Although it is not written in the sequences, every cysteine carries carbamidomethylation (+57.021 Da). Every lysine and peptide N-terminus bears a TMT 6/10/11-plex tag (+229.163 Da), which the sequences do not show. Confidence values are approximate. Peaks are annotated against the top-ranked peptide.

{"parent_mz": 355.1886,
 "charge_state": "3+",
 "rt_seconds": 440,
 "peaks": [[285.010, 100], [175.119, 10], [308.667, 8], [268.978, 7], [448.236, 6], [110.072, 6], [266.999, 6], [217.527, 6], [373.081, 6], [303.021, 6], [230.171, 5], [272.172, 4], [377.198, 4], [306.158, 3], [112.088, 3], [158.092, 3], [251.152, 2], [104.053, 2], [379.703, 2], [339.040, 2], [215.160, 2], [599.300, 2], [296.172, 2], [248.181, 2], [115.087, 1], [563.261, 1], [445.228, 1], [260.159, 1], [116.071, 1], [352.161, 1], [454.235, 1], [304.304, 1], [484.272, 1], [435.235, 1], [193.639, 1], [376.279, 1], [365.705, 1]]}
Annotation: 175.119 -> y1 | 306.158 -> y2 | 377.198 -> y3 | 448.236 -> y4 | 563.261 -> y5 | 193.639 -> b1++ | 251.152 -> b2++ | 308.667 -> b3++ | 379.703 -> b5++ | 445.228 -> b6++ | 158.092 -> y1-NH3 | 484.272 -> b2-NH3 | 599.300 -> b3-NH3 | 104.053 -> M immonium | 112.088 -> R-NH3 immonium | 230.171 -> whole tag
Ranked matches:
1. RDDAAMR [99%]
Modified residues: only the fixed ones | Formula: C39[13C]4H75N14[15N]O14S | Mass error: -0.3 ppm | Backbone bonds with an ion: 6 of 6 | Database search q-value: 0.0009 | Observed mass: 1062.544 Da | Order not fixed by the main ion series: none

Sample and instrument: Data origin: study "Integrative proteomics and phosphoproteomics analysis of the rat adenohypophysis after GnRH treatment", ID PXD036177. Sample from Rattus norvegicus. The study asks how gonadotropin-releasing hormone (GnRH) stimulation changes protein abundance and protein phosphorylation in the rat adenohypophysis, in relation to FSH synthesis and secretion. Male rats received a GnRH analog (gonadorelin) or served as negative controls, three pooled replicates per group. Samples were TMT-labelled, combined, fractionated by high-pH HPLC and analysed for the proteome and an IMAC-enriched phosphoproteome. Experimental condition: material: adenohypophysis; multiplexed conditions: negative control and GnRH (gonadorelin) treated. Protease used: trypsin. Data were collected with HCD fragmentation on Q Exactive HF.